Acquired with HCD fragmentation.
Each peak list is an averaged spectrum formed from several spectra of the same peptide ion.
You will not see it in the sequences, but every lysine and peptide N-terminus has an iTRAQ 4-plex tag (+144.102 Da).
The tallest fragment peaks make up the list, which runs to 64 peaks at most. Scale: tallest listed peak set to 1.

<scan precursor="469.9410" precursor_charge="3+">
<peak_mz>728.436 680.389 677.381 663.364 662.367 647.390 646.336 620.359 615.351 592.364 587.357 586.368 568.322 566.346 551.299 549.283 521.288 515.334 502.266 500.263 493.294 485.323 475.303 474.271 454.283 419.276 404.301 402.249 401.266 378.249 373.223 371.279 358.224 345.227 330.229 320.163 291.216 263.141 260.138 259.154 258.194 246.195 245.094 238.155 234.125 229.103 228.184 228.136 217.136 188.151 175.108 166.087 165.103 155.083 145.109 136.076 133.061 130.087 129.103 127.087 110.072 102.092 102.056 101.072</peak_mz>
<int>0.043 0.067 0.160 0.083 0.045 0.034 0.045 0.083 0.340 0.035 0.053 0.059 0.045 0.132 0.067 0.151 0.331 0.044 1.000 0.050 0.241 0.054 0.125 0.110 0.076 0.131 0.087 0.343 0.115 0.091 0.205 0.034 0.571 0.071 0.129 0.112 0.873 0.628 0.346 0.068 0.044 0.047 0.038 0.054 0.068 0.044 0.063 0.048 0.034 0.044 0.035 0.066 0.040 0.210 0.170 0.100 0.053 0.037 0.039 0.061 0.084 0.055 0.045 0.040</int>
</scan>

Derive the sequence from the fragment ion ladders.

The precursor ion (m/z 469.9410, charge 3+) has a neutral mass of 1406.801 Da.

Take water plus a proton (19.018) as the start and read the y series from the C-terminus:
y1 291.216: +272.198 = K(+144.10)
y2 419.276: +128.060 = Q
y3 566.346: +147.070 = F
y4 680.389: +114.043 = N
Going from the last y ion to the whole peptide (MH+): 727.42 = a gap of unknown composition

b series, N-terminal residue first, counted from a proton (1.007):
b1 260.138: +259.131 = D with the terminal +144.10
b2 373.223: +113.085 = L/I
b3 502.266: +129.043 = E
b4 615.351: +113.085 = L/I
b5 728.436: +113.085 = L/I

matched_peptide = DIEILNFQK; calculated_mass = 1406.801 Da. Caveat: nothing in these steps tells L from I.

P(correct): 99%
Peak annotations: imm. Q = 101.07 | imm. E = 102.06 | intact tag = 145.11 | internal LN = 228.14 | b1 = 260.14 | y1 = 291.22 | a2 = 345.23 | b2 = 373.22 | y2-H2O = 401.27 | y2-NH3 = 402.25 | y2 = 419.28 | a3 = 474.27 | b3 = 502.27 | y3 = 566.35 | a4 = 587.36 | b4 = 615.35 | y4-NH3 = 663.36 | y4 = 680.39 | b5 = 728.44